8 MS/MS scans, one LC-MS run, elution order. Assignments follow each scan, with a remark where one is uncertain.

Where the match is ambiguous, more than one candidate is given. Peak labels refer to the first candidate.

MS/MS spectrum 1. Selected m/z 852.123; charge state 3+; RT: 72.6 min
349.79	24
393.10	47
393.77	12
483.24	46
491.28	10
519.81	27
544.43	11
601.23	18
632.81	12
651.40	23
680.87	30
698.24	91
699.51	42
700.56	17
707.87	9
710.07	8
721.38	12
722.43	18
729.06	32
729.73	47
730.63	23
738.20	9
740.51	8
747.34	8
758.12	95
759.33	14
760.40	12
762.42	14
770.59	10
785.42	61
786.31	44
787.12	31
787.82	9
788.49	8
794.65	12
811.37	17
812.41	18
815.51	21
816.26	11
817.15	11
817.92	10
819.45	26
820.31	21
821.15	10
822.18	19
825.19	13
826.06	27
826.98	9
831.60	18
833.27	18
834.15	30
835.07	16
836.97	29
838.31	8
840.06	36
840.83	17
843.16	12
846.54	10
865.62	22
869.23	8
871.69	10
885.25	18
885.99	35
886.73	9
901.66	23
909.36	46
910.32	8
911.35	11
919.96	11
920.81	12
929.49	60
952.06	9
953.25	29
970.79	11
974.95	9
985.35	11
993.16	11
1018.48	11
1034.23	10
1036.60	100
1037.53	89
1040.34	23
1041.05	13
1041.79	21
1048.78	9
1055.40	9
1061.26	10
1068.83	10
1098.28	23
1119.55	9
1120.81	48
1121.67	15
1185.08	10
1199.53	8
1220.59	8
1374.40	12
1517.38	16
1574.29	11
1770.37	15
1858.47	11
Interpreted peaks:
544.43,y3
601.23,y4
698.24,y5
349.79,y5^2
785.42,y6
393.10,y6^2
491.28,y8^2
519.81,y9^2
680.87,y12^2
729.73,y13^2
758.12,y14^2
822.18,y15^2
865.62,y16^2
909.36,y17^2
1036.60,y20^2
1120.81,y22^2
1220.59,y24^2
483.24,b5
651.40,b7
738.20,b8
825.19,b9
1040.34,b11
787.82,b17^2
919.96,b20-H2O^2
Ranked matches:
  NLSPAPASSSQGPPPQGPVSPGPAK[TMT6plex] | 99%
Elemental formula: C109[13C]4H181N30[15N]O36
Calculated mass: 2553.3390 Da
From protein: Endoplasmic reticulum junction formation protein lunapark (Lnpk, Q7TQ95)
Order not shown by the fragments: L2-S3, P4-A5, P6-A7, P14-Q16, P18-V19, P23-K25

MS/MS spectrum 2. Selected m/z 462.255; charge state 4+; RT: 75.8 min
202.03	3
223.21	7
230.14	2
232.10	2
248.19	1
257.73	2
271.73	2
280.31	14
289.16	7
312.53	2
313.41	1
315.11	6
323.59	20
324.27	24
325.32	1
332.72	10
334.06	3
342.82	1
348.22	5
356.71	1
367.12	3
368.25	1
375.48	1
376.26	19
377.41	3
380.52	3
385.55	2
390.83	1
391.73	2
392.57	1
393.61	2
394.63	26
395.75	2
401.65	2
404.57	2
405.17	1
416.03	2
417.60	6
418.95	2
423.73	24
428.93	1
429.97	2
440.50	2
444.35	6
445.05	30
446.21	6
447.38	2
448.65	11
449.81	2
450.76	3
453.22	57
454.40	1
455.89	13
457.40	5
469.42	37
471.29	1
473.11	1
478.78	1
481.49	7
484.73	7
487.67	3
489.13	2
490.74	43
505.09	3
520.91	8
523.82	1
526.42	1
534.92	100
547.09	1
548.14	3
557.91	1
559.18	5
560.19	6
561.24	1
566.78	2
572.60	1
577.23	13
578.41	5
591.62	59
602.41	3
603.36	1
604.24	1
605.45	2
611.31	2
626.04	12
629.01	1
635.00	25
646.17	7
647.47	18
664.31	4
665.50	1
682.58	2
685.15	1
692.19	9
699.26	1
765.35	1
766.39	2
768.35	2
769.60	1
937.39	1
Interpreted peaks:
376.26,y1
577.23,y3
664.31,y4
332.72,y4^2
367.12,b1
348.22,b4^2
469.42,b6^2
534.92,b7^2
591.62,b8^2
635.00,b9^2
692.19,b10^2
647.47,y4-NH3
626.04,b9-H2O^2
377.41,y1+i
578.41,y3+i
665.50,y4+i
Ranked matches:
  [TMT6plex]-HQEALEMISNSK[TMT6plex] picked at isotope +1 | 99%
Elemental formula: C73[13C]8H135N19[15N]2O25S
Calculated mass: 1843.9868 Da
From protein: Secernin-3 (Scrn3, Q3TMH2)
Order not shown by the fragments: Q2-A4, L5-E6

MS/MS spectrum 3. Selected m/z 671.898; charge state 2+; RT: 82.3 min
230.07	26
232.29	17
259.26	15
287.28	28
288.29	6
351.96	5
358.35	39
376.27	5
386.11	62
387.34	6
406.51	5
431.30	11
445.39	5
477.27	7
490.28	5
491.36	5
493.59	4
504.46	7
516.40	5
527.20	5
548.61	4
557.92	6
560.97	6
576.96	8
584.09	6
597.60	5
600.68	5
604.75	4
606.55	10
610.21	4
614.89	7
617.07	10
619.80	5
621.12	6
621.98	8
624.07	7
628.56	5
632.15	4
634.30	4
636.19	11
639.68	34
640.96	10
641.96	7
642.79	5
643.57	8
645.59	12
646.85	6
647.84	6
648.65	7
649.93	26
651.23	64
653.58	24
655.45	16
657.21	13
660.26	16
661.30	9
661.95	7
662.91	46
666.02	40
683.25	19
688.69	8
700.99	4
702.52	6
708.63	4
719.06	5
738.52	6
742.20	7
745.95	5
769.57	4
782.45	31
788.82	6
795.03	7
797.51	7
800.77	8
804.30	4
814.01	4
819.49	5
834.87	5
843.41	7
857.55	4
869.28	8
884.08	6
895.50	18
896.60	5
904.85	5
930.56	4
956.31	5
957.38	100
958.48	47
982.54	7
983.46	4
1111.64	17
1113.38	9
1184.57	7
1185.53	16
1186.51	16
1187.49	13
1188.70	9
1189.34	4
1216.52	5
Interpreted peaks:
232.29,y2
660.26,y6
957.38,y9
287.28,b1
386.11,b2
683.25,b5
782.45,b6
895.50,b7
982.54,b8
1111.64,b9
843.41,y8-NH3
259.26,a1
358.35,a2
655.45,a5
662.91,prec-H2O^2
661.30,y6+i
896.60,b7+i
958.48,y9+i
983.46,b8+i
Ranked matches:
  [TMT6plex]-GVPTVVISQ[Deamidated]GR | 98%
Elemental formula: C56[13C]4H104N15[15N]O18
Calculated mass: 1341.7819 Da
From protein: Dihydropyrimidinase-related protein 4 (Dpysl4, O35098)
Order not shown by the fragments: P3-V5, G10-R11

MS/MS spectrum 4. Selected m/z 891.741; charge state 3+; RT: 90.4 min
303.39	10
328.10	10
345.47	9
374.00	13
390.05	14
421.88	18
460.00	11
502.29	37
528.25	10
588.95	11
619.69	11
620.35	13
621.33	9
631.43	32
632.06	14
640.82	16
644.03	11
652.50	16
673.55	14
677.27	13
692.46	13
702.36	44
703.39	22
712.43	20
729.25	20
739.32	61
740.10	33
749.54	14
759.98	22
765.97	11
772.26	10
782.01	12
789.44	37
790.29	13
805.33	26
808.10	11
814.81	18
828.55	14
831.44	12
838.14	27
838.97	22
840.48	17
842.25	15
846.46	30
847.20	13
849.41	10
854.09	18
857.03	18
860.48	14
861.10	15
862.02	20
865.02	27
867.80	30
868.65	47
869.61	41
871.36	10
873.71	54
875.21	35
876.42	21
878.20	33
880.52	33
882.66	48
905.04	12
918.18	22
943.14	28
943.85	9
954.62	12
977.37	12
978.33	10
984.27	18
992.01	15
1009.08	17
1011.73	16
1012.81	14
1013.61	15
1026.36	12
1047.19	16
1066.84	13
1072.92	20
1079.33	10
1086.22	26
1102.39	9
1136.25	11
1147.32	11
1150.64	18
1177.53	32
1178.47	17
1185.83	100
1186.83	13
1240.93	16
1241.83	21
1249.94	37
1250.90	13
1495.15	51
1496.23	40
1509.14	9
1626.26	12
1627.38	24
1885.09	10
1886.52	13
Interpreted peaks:
502.29,y4
631.43,y5
702.36,y6
789.44,y7
460.00,y8^2
875.21,y15^2
984.27,y17^2
620.35,b3
878.20,b13^2
943.14,b14^2
1185.83,b19^2
1249.94,b20^2
849.41,b5-H2O
739.32,b11-H2O^2
1150.64,b18^2 or b8-NH3
703.39,y6+i
790.29,y7+i
Ranked matches:
  [TMT6plex]-NLYSC[Carbamidomethyl]GDQNTLMEESAEQAQR | 90%
Elemental formula: C105[13C]4H174N31[15N]O42S2
Calculated mass: 2672.2009 Da
Termini: one end was not made by the enzyme
Order not shown by the fragments: N1-Y3, C5-G6, D7-E13, Q18-A19

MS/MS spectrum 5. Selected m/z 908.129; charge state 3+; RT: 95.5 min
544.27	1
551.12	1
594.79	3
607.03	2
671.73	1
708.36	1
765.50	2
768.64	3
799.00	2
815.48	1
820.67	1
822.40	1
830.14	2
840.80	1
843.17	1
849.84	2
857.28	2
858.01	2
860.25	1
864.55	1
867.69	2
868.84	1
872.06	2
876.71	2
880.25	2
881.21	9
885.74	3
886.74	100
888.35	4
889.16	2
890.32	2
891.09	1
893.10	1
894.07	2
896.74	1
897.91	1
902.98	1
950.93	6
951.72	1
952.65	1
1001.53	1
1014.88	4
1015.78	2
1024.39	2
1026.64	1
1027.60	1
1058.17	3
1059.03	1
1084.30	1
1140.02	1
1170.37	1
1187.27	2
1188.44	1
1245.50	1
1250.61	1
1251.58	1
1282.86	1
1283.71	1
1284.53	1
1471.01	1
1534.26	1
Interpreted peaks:
607.03,y5
950.93,b16^2
1014.88,b17^2
1058.17,b18^2
Ranked matches:
  [TMT6plex]-TARPFGIQSPGTSQIEQSPMM[Oxidation]GR picked at isotope +1 | 35%
  [TMT6plex]-TARPFGIQSPGTSQIEQSPM[Oxidation]MGR picked at isotope +1 | 30%

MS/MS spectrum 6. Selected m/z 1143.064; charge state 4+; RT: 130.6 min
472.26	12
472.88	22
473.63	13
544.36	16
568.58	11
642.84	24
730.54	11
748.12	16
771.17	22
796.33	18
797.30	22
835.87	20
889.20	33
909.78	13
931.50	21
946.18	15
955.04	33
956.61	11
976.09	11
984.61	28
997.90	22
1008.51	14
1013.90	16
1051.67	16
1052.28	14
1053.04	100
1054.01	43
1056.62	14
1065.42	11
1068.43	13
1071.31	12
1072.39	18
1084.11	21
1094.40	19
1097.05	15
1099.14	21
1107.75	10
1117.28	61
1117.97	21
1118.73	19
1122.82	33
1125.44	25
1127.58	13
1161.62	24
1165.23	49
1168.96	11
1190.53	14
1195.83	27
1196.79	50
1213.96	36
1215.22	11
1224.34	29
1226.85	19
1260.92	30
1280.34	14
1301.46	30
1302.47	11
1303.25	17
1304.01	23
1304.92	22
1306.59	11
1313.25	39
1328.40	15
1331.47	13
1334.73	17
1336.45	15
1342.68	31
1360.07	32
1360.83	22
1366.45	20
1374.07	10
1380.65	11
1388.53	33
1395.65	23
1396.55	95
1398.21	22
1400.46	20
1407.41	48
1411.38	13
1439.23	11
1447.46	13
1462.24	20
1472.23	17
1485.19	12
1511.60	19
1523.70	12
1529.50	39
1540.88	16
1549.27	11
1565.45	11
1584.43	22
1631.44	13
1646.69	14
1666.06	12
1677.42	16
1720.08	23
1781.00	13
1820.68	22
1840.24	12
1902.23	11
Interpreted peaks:
544.36,y3
955.04,y16^2
1053.04,y18^2
1117.28,y19^2
1196.79,y21^2
1260.92,y22^2
1396.55,y25^2
931.50,y25^3
1447.46,y26^2
472.26,b2
796.33,b5
1071.31,b8
1301.46,b10
1400.46,b11
1529.50,b12
1820.68,b32^2
1472.23,b26-H2O^2
1511.60,b12-H2O or y27-H2O^2
1302.47,b10+i
Ranked matches:
  [TMT6plex]-IELPNSTSTEVEM[Oxidation]TPSSEASEPVQN[Deamidated]GNLSHNIEAADAPK[TMT6plex] | 55%
  [TMT6plex]-IELPNSTSTEVEM[Oxidation]TPSSEASEPVQ[Deamidated]NGNLSHNIEAADAPK[TMT6plex] | 10%
  [TMT6plex]-IELPNSTSTEVEM[Oxidation]TPSSEASEPVQNGN[Deamidated]LSHNIEAADAPK[TMT6plex] | 5%
  [TMT6plex]-IELPNSTSTEVEM[Oxidation]TPSSEASEPVQNGNLSHN[Deamidated]IEAADAPK[TMT6plex] | 5%

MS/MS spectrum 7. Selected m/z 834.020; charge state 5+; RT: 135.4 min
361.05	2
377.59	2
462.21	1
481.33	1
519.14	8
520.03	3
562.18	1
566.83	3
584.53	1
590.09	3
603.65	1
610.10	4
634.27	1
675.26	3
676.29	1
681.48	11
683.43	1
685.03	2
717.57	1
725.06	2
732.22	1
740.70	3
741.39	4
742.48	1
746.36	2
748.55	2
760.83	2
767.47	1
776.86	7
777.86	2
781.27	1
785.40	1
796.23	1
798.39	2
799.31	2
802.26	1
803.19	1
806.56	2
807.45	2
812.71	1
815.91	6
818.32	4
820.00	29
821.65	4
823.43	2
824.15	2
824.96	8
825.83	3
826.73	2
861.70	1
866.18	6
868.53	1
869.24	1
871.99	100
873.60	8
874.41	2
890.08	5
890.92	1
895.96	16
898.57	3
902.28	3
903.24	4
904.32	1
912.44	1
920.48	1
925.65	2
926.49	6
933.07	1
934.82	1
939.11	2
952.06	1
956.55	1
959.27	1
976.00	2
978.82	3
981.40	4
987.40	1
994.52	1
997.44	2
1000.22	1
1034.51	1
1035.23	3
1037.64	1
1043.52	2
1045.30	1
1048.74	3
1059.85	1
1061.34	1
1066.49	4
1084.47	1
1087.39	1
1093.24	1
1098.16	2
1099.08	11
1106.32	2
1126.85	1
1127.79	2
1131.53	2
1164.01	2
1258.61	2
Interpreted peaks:
519.14,y4
590.09,y5
818.32,y7
871.99,y25^3
675.26,b4
873.60,b15^2
520.03,y4+i
676.29,b4+i
Ranked matches:
  [TMT6plex]-EQTSPVPPSAQEAPPPLESPRPPGPPATSGC[Carbamidomethyl]DLAGTWR picked at isotope +2 | 75%
  [TMT6plex]-EQ[Deamidated]TSPVPPSAQEAPPPLESPRPPGPPATSGC[Carbamidomethyl]DLAGTWR picked at isotope +1 | 5%

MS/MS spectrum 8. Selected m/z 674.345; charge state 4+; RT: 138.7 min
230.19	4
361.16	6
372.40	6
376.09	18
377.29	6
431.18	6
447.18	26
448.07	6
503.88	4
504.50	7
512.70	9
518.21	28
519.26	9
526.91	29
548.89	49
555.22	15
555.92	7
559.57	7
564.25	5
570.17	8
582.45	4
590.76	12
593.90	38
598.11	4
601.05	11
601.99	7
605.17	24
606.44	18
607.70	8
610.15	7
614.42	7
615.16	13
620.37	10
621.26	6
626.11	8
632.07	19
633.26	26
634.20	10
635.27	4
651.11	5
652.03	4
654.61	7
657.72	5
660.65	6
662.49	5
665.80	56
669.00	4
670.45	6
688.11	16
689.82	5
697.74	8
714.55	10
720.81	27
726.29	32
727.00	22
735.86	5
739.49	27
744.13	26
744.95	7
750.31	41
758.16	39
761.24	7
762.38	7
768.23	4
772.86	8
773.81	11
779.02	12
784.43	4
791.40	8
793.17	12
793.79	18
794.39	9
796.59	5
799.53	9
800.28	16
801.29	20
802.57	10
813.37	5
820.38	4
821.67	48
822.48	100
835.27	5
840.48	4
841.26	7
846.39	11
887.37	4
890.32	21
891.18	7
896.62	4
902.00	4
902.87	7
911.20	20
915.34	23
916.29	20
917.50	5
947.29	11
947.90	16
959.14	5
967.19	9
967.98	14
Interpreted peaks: no assignments
Ranked matches: not identified

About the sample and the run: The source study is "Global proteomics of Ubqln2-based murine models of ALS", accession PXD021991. The study covers Homo sapiens and Mus musculus. enzyme=trypsin. How were the ions fragmented? By CID. MS2 resolution: low (0.5 m/z tolerance).